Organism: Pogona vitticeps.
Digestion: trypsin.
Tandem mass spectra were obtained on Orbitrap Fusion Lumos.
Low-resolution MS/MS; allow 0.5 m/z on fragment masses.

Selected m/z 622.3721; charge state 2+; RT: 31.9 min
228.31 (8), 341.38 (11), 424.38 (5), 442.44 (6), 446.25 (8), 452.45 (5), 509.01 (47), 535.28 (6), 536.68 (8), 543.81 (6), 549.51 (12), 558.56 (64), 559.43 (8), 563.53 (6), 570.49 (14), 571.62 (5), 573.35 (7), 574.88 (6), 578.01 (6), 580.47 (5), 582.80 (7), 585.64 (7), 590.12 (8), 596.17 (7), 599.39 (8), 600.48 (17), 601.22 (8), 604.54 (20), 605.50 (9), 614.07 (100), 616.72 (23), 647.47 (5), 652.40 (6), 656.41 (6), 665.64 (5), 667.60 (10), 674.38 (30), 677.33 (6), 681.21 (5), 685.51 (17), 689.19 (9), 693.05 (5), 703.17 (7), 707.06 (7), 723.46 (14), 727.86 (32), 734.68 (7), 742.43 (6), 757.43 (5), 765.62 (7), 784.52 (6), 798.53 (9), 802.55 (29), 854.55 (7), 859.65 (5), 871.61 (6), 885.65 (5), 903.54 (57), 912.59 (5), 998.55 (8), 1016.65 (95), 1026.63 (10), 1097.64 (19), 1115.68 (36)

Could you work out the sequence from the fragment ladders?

Neutral precursor mass: 1242.730 Da, from m/z 622.3721 at charge 2+.

y ions: C-terminus first, starting mass water plus a proton (19.018):
y? 446.25: +427.23 = a stretch that the mass alone does not identify
y? 674.38: +228.13 = a gap consistent with D + L/I, or E + V, or M + P, or N + N
y? 802.55: +128.17 = K/Q
y? 903.54: +100.99 = T
y? 1016.65: +113.11 = L/I
y? 1115.68: +99.03 = V
Between the last y ion and the whole peptide (MH+): 128.06 = K/Q

b-ion ladder, read starting at the N-terminus, from a single proton (1.007):
b2 228.31: +227.30 = a gap consistent with A + R, or K/Q + V, or L/I + N
b3 341.38: +113.07 = L/I
b4 442.44: +101.06 = T
b5 570.49: +128.05 = K/Q
b6 685.51: +115.02 = D
b7 798.53: +113.02 = L/I
b? 912.59: +114.06 = tentatively N, or G + G
b? 1026.63: +114.04 = N
b? 1097.64: +71.01 = A
Spacing between the final b ion and MH+ minus water: 128.09 = K/Q

Result: (K/Q)VLT(K/Q)DL(114.06 Da)NA(K/Q), incomplete where a mass is shown. L is written for L/I.

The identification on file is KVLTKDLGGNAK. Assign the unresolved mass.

The gap of 114.06 is GG, calculated 114.043.
Calculated mass 1242.730 Da; observed 1242.730 Da.

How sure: very high, 99%
Annotated peaks:
228.31 → b2
341.38 → b3
424.38 → b4-H2O
442.44 → b4
446.25 → y5
452.45 → y9++
509.01 → y10++
549.51 → b11++ or y11-H2O++
558.56 → y11++
570.49 → b5
571.62 → b5 13C
656.41 → y7-H2O
667.60 → b6-H2O
674.38 → y7
685.51 → b6
784.52 → y8-H2O
798.53 → b7
802.55 → y8
903.54 → y9
912.59 → b9
1016.65 → y10
1026.63 → b10
1097.64 → b11
1115.68 → y11